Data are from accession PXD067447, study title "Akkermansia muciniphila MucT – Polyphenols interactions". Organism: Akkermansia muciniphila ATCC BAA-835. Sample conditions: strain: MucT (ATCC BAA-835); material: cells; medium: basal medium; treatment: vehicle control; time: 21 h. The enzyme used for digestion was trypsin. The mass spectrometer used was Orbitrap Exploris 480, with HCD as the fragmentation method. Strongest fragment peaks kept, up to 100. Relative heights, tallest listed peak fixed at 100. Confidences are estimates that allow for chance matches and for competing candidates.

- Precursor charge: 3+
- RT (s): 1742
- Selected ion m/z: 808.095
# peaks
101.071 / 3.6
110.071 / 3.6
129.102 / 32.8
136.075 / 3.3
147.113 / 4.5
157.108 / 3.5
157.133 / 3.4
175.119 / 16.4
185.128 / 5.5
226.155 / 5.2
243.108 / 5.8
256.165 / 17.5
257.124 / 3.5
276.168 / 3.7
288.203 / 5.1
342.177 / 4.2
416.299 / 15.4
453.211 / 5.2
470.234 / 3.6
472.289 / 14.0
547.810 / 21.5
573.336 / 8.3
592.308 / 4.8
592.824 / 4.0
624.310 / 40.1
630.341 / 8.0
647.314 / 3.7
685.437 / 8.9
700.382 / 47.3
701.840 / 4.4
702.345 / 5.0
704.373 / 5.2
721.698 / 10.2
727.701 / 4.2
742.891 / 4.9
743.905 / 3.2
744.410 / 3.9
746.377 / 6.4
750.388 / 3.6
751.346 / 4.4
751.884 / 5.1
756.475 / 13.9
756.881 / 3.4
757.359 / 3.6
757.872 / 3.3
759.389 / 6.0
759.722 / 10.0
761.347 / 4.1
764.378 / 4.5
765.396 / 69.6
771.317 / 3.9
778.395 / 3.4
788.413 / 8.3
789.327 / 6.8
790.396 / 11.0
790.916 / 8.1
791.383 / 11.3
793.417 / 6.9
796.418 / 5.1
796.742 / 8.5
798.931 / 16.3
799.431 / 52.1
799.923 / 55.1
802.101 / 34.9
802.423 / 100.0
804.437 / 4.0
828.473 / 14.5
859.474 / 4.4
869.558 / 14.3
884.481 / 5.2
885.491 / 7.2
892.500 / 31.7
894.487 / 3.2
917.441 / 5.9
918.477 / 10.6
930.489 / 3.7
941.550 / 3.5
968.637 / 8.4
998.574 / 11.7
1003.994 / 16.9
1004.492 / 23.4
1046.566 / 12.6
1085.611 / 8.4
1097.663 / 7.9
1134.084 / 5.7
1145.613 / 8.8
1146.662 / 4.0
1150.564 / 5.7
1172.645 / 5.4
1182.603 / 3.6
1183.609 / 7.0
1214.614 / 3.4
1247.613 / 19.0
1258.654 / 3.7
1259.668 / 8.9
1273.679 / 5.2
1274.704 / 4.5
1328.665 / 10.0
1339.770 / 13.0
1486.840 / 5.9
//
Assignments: 110.07 imm. H, 129.10 y1-H2O, 136.08 imm. Y, 147.11 y1, 416.30 y3, 547.81 y8^2, 742.89 b13^2, 756.88 y12-H2O^2, 790.92 b14-NH3^2, 799.43 b14^2, 802.10 precursor-H2O^3, 802.42 precursor-NH3^3, 892.50 b8, 1003.99 b17^2, 1004.49 b17^2 iso1, 1328.67 b12
Matches:
  RGTLHVLDSSFDRIYMDRLK (90%)
PTMs: none | Elemental formula: C106H172N32O31S | Calculated monoisotopic mass: 2421.2587 Da | Matched intensity: 32% | Bond coverage: 6 of 19 | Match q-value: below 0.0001 | Source protein: Phosphoglucomutase/phosphomannomutase alpha/beta/alpha domain I (Amuc_0155, B2ULV5) | Location: 244-263 | Organism: Akkermansia muciniphila | Measured neutral mass: 2421.263 Da | Residues the ladder does not order: R1-D8, S9-D12, Y15-D17, R18-L19
Probable co-eluting peptide: KFGGQEVIAGNIIIR, charge 2, m/z 807.97; its peaks: 175.12 y1, 288.20 y2, 647.31 b6, 685.44 y6, 756.48 y7, 859.47 b8, 869.56 y8, 1097.66 y10, 1339.77 y13, 1486.84 y14